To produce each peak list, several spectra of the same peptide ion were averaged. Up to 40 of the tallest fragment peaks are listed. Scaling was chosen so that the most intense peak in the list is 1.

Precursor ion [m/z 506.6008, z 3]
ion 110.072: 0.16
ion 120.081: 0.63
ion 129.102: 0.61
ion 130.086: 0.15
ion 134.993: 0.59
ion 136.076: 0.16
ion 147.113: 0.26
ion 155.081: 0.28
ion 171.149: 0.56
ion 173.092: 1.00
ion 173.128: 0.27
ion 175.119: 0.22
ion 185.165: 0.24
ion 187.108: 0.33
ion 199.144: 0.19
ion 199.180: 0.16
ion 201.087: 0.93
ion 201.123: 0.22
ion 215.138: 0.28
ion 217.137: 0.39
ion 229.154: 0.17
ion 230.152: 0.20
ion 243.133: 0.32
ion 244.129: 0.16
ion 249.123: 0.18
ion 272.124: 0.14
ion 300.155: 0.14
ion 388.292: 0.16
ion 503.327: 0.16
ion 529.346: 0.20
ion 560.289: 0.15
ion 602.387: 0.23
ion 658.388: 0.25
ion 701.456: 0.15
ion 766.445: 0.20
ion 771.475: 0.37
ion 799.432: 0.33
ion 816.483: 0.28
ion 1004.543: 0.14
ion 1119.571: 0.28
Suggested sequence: AEVVDGMDVVDKIK - confident, 99%
PTMs: none
Formula: C65H112N16O23S
Theoretical neutral mass: 1516.7807 Da
Matched intensity: 39%
Bonds covered: 9 of 13
Source protein: Peptidyl-prolyl cis-trans isomerase B (ppiB, P23869)
Position in protein: 124-137
Protein's organism: Escherichia coli
Ions assigned: 129.102 [y1-H2O], 130.086 [y1-NH3], 147.113 [y1], 173.092 [a2], 201.087 [b2], 272.124 [int. VDG], 300.155 [b3], 388.292 [y3], 560.289 [y10++], 602.387 [y5], 701.456 [y6], 816.483 [y7], 1004.543 [y9], 1119.571 [y10]

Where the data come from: The biological source of the sample is Escherichia coli. These are HCD spectra.